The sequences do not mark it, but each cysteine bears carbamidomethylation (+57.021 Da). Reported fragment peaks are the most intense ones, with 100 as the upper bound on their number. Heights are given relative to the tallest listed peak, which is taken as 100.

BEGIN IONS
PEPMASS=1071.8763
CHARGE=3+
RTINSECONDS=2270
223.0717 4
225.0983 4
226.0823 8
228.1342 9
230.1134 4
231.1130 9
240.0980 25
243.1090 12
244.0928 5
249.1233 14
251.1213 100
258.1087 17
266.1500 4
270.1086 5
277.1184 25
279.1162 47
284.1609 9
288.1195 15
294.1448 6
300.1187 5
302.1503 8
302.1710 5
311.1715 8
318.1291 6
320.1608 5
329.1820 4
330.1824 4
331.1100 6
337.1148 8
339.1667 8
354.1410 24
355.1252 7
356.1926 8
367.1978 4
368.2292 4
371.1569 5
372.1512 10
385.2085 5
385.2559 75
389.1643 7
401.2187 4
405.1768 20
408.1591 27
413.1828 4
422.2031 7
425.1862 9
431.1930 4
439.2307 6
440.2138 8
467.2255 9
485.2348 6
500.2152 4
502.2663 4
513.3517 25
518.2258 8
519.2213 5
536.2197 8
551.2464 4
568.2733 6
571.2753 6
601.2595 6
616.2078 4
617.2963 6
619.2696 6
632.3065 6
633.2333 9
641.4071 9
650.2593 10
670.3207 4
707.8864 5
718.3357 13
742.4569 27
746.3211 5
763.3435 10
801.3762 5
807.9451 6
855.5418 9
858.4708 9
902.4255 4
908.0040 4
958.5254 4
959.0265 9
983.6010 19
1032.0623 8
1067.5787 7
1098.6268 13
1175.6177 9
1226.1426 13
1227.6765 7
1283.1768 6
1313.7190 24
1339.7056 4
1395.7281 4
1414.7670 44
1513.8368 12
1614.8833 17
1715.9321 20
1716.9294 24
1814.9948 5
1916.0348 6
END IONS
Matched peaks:
ion	m/z
int NL	228.1342
int TQ	230.1134
int FT-H2O	231.1130
int EQ-H2O	240.0980
int QN	243.1090
int QD	244.0928
int FT	249.1233
a2	251.1213
int EQ	258.1087
int SEA-H2O	270.1086
int FE	277.1184
b2	279.1162
int LTS-H2O	284.1609
int SEA	288.1195
int TSE-H2O	300.1187
int AFT-H2O	302.1503
int LTS	302.1710
int NLT-H2O	311.1715
int TSE	318.1291
int AFT	320.1608
int NLT	329.1820
int EQN-H2O	354.1410
int QNL	356.1926
y3-NH3	368.2292
int EQN	372.1512
y3	385.2559
int TSEA	389.1643
int FEQ	405.1768
b3	408.1591
int EQNL	485.2348
y4	513.3517
int FEQN	519.2213
b4	536.2197
b5-NH3	633.2333
y5	641.4071
b5	650.2593
y12++	707.8864
y6	742.4569
b6-NH3	746.3211
b6	763.3435
y14++	807.9451
y7	855.5418
y15++	858.4708
y16++	908.0040
y17++	958.5254
y17++ isotope	959.0265
y8	983.6010
y18++	1032.0623
y19++	1067.5787
y9	1098.6268
y21++	1175.6177
y22++	1226.1426
y11	1313.7190
y24++	1339.7056
y12	1414.7670
y13	1513.8368
y14	1614.8833
y15	1715.9321
y15 isotope	1716.9294
y16	1814.9948
y17	1916.0348
Sequence: MFEQNLTSEAFTVTTVTSQDQITQKPLR
Est. probability: 99%
PTMs: none
Molecular formula: C139H225N37O48S
Share of listed intensity explained: 80%
Backbone bonds with an ion: 22 of 27
Protein's organism: Vibrio anguillarum
Neutral mass: 3212.607 Da
Order not fixed by the main ion series: M1-F2, S8-E9, S18-Q19, P26-R28

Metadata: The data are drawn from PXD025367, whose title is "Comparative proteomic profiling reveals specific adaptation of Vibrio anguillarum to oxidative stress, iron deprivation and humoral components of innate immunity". This one is from Vibrio anguillarum. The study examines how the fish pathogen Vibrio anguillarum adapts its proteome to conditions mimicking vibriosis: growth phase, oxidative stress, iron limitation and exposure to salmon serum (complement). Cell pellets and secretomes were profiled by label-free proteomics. Digest: trypsin. Measured on Q Exactive (HCD).